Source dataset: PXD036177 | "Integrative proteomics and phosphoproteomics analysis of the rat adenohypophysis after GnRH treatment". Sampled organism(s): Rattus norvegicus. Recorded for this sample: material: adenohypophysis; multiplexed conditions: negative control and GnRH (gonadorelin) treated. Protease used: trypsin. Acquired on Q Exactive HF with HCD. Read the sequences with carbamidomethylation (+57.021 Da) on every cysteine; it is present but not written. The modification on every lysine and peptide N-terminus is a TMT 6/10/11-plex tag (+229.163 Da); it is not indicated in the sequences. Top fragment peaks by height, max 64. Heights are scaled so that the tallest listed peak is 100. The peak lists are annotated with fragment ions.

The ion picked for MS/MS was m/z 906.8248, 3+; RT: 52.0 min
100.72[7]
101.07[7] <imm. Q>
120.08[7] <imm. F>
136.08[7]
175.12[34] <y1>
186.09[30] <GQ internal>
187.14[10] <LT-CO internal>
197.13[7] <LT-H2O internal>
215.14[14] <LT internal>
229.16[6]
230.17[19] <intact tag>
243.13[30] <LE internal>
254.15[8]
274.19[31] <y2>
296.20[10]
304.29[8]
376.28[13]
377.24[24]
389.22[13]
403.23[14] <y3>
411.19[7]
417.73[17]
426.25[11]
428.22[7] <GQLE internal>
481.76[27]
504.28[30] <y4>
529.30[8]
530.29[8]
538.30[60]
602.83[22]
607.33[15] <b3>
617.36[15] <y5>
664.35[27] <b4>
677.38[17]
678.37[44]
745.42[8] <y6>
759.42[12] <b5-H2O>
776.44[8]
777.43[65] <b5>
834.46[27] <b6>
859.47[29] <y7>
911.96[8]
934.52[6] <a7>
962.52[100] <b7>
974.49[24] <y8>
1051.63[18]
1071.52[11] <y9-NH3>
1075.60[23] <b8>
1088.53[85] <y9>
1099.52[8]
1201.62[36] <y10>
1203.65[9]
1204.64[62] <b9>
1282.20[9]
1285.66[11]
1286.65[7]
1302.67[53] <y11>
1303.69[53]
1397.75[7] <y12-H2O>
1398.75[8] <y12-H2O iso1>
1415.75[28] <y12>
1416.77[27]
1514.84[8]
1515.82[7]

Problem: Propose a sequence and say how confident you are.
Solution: TFEGLGQLEVLTLNDNQITEVR
Probability: 0.98

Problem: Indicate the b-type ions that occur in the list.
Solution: b3, b4, b5, b6, b7, b8 and b9.

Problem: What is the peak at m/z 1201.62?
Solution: The ion y10 gives the peak at m/z 1201.62; it corresponds to the last 10 residues (LNDNQITEVR), charge 1+.

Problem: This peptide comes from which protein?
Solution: Insulin-like growth factor-binding protein complex acid labile subunit (Igfals, P35859), residues 333 to 354.